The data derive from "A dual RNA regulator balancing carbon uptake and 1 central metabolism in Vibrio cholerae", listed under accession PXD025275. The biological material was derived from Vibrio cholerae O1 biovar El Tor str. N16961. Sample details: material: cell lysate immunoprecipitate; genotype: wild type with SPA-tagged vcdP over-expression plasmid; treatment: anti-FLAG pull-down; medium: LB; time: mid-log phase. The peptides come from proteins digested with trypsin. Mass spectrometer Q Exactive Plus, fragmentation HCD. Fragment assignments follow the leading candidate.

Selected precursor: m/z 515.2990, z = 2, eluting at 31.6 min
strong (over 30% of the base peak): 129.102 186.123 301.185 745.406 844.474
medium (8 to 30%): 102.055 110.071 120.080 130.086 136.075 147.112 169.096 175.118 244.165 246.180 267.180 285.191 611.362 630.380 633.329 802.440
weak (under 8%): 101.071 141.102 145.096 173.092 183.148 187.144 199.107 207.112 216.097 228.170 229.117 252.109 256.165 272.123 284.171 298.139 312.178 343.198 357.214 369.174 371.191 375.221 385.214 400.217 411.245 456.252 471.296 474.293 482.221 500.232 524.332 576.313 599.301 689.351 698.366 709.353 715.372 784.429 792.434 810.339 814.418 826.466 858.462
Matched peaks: Imm-E 102.055; y1-18 129.102; y1-17 130.086; y1 147.112; b2-17 169.096; b2 186.123; y2-18 228.170; y2 246.180; int. GVV 256.165; b3-18 267.180; int. VN[+0.9840]G 272.123; b3 285.191; int. KVN[+0.9840] 343.198; y3-18 357.214; int. VN[+0.9840]GV 371.191; y3 375.221; b4 400.217; y4 474.293; y6 630.380; y7 745.406; y8-18 826.466; y8 844.474
Peptide: GKVN[+0.9840]GVVEVK - 99%
Modified residues: deamidation on N4 | Chemical formula: C45H80N12O15 | Calculated mass: 1028.5866 Da | Matched intensity: 56% | Bond coverage: 7 of 9 | From protein: Type II secretion system protein M (epsM, P41851) | Location: 148-157 | Observed mass: 1028.583 Da